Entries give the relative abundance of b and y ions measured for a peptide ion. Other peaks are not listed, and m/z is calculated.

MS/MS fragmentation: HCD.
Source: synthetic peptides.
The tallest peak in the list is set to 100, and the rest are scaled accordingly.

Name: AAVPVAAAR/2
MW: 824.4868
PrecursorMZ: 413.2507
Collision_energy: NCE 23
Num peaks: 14
143.08 7 b2
175.12 1 y1
242.15 15 b3
244.15 1 y5++
246.16 1 y2
292.68 100 y6++
317.19 1 y3
339.20 1 b4
342.21 15 y7++
388.23 7 y4
487.30 4 y5
584.35 94 y6
683.42 4 y7
754.46 1 y8

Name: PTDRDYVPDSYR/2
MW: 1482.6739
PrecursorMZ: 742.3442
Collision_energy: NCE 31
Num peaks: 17
175.12 21 y1
199.11 1 b2
338.18 3 y2
425.21 100 y3
470.24 5 b4
585.26 19 b5
585.78 42 y9++
637.29 30 y5
643.29 7 y10++
736.36 9 y6
748.33 2 b6
847.39 26 b7
899.43 24 y7
1014.45 12 y8
1059.47 76 b9
1146.51 6 b10
1309.57 6 b11

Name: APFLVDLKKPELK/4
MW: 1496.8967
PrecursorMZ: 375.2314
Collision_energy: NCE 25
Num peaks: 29
147.11 7 y1
169.10 8 b2
243.65 2 y4++
260.20 14 y2
285.86 100 y7+++
307.70 3 y5++
316.17 4 b3
324.20 1 y8+++
357.23 2 y9+++
370.56 1 b10+++
371.74 16 y6++
389.24 1 y3
394.92 6 y10+++
428.29 23 y7++
429.25 4 b4
443.94 13 y11+++
476.29 22 y12+++
485.80 16 y8++
486.29 19 y4
528.32 1 b5
535.33 39 y9++
591.88 24 y10++
614.39 10 y5
643.34 3 b6
665.41 12 y11++
742.48 4 y6
855.57 2 y7
970.59 3 y8
1069.66 1 y9

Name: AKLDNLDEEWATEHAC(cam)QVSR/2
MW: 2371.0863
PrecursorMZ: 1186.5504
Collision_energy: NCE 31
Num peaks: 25
175.12 39 y1
200.14 15 b2
262.15 20 y2
361.22 22 y3
428.25 42 b4
489.28 24 y4
649.31 45 y5
720.35 40 y6
770.40 44 b7
801.85 13 y13++
857.40 85 y7
899.45 13 b8
972.93 30 y16++
986.45 40 y8
1028.49 26 b9
1030.44 25 y17++
1086.98 44 y18++
1087.49 100 y9
1158.53 94 y10
1344.61 74 y11
1386.65 11 b12
1473.65 33 y12
1602.70 50 y13
1717.72 46 y14
1944.85 16 y16

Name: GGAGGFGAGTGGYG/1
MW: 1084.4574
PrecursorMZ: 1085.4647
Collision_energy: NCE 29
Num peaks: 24
115.05 1 b2
186.09 7 b3
239.10 18 y2
243.11 14 b4
296.12 9 y3
300.13 22 b5
353.15 23 y4
447.20 37 b6
454.19 26 y5
504.22 19 b7
511.21 55 y6
575.26 50 b8
582.25 54 y7
632.28 23 b9
639.27 100 y8
733.33 28 b10
786.34 36 y9
790.35 13 b11
843.36 16 y10
847.37 16 b12
900.38 19 y11
971.42 6 y12
1010.43 22 b13
1028.44 3 y13

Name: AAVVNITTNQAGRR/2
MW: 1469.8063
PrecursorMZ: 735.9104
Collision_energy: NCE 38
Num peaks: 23
143.08 26 b2
175.12 56 y1
242.15 100 b3
341.22 17 b4
388.24 2 y3
401.72 1 y7++
452.24 8 y8++
455.26 12 b5
459.28 2 y4
508.78 6 y9++
565.80 11 y10++
568.35 7 b6
587.34 2 y5
615.34 25 y11++
664.87 16 y12++
700.39 9 y13++
701.38 7 y6
802.43 9 y7
903.48 21 y8
1016.56 8 y9
1130.60 16 y10
1229.67 8 y11
1296.70 6 b13

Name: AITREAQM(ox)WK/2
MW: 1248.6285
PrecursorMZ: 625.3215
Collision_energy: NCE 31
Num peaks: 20
147.11 64 y1
185.13 17 b2
333.19 72 y2
340.17 1 y5++
385.71 22 b7++
442.28 10 b4
459.23 19 b8++
480.23 24 y3
533.26 12 y8++
552.27 6 b9++
571.32 18 b5
589.80 6 y9++
608.29 7 y4
642.36 30 b6
679.32 7 y5
770.42 100 b7
808.37 9 y6
917.45 91 b8
1065.51 14 y8
1103.53 29 b9

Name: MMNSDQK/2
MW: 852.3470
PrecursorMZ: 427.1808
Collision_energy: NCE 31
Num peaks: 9
147.11 40 y1
263.09 18 b2
275.17 26 y2
361.66 3 y6++
377.13 11 b3
390.20 11 y3
477.23 26 y4
591.27 100 y5
722.31 76 y6

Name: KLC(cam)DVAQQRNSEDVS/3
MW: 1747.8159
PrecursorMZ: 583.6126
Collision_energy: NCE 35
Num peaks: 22
106.05 29 y1
205.12 4 y2
242.19 4 b2
259.13 1 b4++
308.66 1 b5++
320.15 1 y3
344.18 1 b6++
402.22 3 b3
472.24 1 b8++
517.24 11 b4
550.29 3 b9++
607.31 4 b10++
616.31 11 b5
650.82 4 b11++
687.35 6 b6
715.35 8 b12++
772.86 100 b13++
806.36 1 y7
815.41 2 b7
822.39 4 b14++
934.42 1 y8
943.47 1 b8